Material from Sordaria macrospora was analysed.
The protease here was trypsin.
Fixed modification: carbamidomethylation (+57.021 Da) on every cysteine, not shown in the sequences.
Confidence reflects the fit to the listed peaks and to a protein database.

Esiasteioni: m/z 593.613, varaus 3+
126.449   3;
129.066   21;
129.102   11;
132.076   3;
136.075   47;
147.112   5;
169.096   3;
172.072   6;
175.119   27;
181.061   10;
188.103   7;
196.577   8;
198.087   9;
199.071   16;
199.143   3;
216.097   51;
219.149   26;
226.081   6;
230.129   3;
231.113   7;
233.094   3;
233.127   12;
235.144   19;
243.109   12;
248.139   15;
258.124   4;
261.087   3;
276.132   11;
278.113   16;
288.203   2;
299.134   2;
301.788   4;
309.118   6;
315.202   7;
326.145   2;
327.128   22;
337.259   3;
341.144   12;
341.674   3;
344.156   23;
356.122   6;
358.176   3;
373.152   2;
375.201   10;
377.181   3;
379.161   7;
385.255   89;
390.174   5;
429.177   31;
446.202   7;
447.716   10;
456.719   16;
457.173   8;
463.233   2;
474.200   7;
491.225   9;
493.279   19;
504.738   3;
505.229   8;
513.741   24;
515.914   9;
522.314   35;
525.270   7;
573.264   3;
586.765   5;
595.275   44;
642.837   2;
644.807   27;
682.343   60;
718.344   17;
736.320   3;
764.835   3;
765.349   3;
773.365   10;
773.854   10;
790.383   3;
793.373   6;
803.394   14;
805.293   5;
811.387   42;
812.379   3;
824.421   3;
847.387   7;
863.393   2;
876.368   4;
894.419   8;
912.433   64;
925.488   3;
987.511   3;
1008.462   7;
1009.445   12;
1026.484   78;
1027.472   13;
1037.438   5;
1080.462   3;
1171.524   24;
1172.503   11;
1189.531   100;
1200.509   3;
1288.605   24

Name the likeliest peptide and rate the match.
TNQFVYNTECHPLR (prob. 99%)

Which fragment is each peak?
{"136.075": "imm(Y)", "175.119": "y1", "188.103": "a2", "198.087": "b2-H2O", "199.071": "b2-NH3", "216.097": "b2", "243.109": "internal NQ", "248.139": "internal QF-CO", "276.132": "internal QF", "278.113": "internal YN", "288.203": "y2", "326.145": "b3-H2O", "327.128": "b3-NH3", "341.674": "y5²⁺", "344.156": "b3", "375.201": "internal QFV", "377.181": "internal VYN", "379.161": "internal YNT", "385.255": "y3", "390.174": "internal NQF", "447.716": "y7-H2O²⁺", "456.719": "y7²⁺", "463.233": "a4", "474.200": "b4-NH3", "491.225": "b4", "504.738": "y8-H2O²⁺", "505.229": "y8-NH3²⁺", "513.741": "y8²⁺", "522.314": "y4", "573.264": "b5-NH3", "586.765": "y9-NH3²⁺", "595.275": "y9²⁺", "644.807": "y10²⁺", "682.343": "y5", "718.344": "y11²⁺", "736.320": "b6-NH3", "773.365": "y12-H2O²⁺", "773.854": "y12-NH3²⁺", "793.373": "y6-H2O", "811.387": "y6", "894.419": "y7-H2O", "912.433": "y7", "1008.462": "y8-H2O", "1009.445": "y8-NH3", "1026.484": "y8", "1080.462": "b9-NH3", "1171.524": "y9-H2O", "1172.503": "y9-NH3", "1189.531": "y9", "1288.605": "y10"}

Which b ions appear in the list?
b2, b3 and b4.

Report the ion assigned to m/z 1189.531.
Ion: y9. m/z: 1189.531. Corresponds to the last 9 residues (YNTECHPLR), charge 1+.